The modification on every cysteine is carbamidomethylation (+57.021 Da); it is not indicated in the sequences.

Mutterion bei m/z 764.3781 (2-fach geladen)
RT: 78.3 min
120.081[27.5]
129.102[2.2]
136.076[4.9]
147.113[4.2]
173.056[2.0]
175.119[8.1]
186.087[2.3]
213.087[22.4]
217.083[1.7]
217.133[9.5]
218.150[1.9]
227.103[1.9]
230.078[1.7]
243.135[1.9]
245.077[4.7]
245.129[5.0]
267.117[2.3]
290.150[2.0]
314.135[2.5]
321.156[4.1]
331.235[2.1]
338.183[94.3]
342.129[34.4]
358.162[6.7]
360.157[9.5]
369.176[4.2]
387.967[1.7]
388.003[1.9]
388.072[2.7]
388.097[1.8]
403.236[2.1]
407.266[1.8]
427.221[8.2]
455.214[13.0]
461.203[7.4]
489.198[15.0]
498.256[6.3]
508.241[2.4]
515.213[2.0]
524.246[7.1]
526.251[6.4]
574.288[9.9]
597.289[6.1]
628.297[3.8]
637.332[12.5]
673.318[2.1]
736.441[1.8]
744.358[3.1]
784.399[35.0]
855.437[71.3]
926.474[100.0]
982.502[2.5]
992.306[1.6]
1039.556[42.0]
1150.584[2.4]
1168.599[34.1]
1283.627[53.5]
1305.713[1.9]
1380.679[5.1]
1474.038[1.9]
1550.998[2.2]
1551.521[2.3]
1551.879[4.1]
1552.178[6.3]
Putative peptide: FPDELAAFLADYR (almost certain)
Chemical formula: C72H102N16O21 | Precursor error: +0.7 ppm | Share of listed intensity explained: 87% | Protein: NAD(P)H-dependent oxidoreductase (FUT82_05885, A0A0B7GUS3) | Residues: 106-118 | Order not shown by the fragments: A10-D11
Matched peaks: 175.12 y1, 338.18 y2, 524.25 y4, 637.33 y5, 784.40 y6, 855.44 y7, 926.47 y8, 1039.56 y9, 1168.60 y10, 1283.63 y11, 1380.68 y12, 245.13 b2, 360.16 b3, 489.20 b4, 673.32 b6, 744.36 b7, 321.16 y2-NH3, 1150.58 y10-H2O, 217.13 a2, 461.20 a4, 213.09 int. PD, 217.08 int. DE-CO, 243.14 int. EL, 245.08 int. DE, 290.15 int. AAF, 342.13 int. PDE, 358.16 int. DEL, 403.24 int. LAAF, 455.21 int. PDEL, 526.25 int. PDELA, 597.29 int. PDELAA, 120.08 Imm-F, 136.08 Imm-Y

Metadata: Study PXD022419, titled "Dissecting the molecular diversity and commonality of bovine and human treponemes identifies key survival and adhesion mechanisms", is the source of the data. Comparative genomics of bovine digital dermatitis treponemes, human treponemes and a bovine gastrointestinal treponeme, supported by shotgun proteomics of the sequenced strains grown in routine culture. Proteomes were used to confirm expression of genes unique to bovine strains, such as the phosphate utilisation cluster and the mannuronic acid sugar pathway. Experimental condition: organism: Treponema phagedenis; material: cell pellet. Cleaved with trypsin. Tandem mass spectra were obtained on Q Exactive.